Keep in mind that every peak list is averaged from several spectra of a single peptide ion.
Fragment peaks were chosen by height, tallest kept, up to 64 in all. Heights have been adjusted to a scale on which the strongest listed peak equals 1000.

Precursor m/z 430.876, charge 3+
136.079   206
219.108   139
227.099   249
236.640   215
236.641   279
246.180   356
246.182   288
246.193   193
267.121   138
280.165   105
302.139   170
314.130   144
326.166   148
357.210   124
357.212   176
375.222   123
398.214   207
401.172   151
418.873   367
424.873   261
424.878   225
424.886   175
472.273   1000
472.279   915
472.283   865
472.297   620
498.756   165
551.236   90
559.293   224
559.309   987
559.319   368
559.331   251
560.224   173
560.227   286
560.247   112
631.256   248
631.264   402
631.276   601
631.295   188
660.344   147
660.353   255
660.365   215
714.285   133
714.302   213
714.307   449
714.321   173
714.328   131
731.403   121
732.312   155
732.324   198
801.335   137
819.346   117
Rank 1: YMHGAATSPEVK
Chance of being right: 0.99
Molecular formula: C56H87N15O18S
Calculated mass: 1289.6074 Da
Residues whose order the peaks leave open: Y1-M2, H3-A5, V11-K12
Marked peaks:
- 246.18: y2
- 375.22: y3
- 472.28: y4
- 236.64: y4++
- 559.31: y5
- 660.35: y6
- 731.40: y7
- 498.76: y10++
- 560.23: b5
- 631.26: b6
- 732.31: b7
- 819.35: b8
- 357.21: y3-H2O
- 714.30: b7-H2O
- 801.34: b8-H2O
- 401.17: b8-H2O++
- 136.08: a1
- 267.12: a2
- 424.87: precursor-H2O+++
- 314.13: SPE internal
- 326.17: PEV internal

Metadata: In terms of species, the sample is from Zea mays. How were the ions fragmented? By CID.